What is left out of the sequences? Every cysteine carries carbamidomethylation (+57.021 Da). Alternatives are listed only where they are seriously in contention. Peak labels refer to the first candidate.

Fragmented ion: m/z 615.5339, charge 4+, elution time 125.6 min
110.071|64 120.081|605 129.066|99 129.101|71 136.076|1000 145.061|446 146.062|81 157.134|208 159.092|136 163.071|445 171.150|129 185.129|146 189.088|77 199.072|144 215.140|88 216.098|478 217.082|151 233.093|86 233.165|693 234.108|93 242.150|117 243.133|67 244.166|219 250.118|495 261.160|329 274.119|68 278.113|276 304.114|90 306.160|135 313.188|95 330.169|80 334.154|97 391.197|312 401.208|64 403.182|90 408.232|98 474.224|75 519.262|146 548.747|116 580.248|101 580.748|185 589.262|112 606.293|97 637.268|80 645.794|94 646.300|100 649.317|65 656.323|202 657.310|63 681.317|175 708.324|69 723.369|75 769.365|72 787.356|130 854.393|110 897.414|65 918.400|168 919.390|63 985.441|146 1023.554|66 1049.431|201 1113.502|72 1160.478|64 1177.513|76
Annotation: y2 +PK = 244.166, y4 +M[Oxidation]Q = 519.262, y5 +H = 656.323, y6 +M = 787.356, y7 +M = 918.400, y8 +M = 1049.431, y9 +Q = 1177.513, y9 2+ = 589.262, y10 2+ +I = 645.794, y11 2+ +A = 681.317, b2 +NY = 278.113, b3 +I = 391.197, b5 +SQ = 606.293, b6 +Y = 769.365, b8 +SE = 985.441, y1-H2O = 129.101, y6-CH4SO = 723.369, y9-CH4SO = 1113.502, y9-NH3 = 1160.478, y9-NH3 2+ = 580.748, y11-CH4SO 2+ = 649.317, a2 = 250.118, internal-AIQ = 313.188, internal-SEI = 330.169, internal-SEIA = 401.208, immonium H = 110.071, immonium Y = 136.076, y10 2+ isotope = 646.300
Proposed peptides:
1. NYISQYSEIAIQMMMHM[Oxidation]QPK (very strong)
Calculated monoisotopic mass: 2458.1153 Da; Intensity explained: 45%; Cleavages seen: 14 of 19; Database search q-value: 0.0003; Organism: Homo sapiens; Measured neutral mass: 2458.106 Da; Residues the ladder does not order: N1-Y2, S4-Q5, S7-E8, M17-Q18, P19-K20

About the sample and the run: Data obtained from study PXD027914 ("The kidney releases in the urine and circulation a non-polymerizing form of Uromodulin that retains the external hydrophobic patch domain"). Derived from Homo sapiens. Sample details: material: urine; method: Orbitrap Exploris 480, FAIMS 3 compensation voltages, 180 min gradient. The proteins had been digested by trypsin. The fragments were produced by HCD.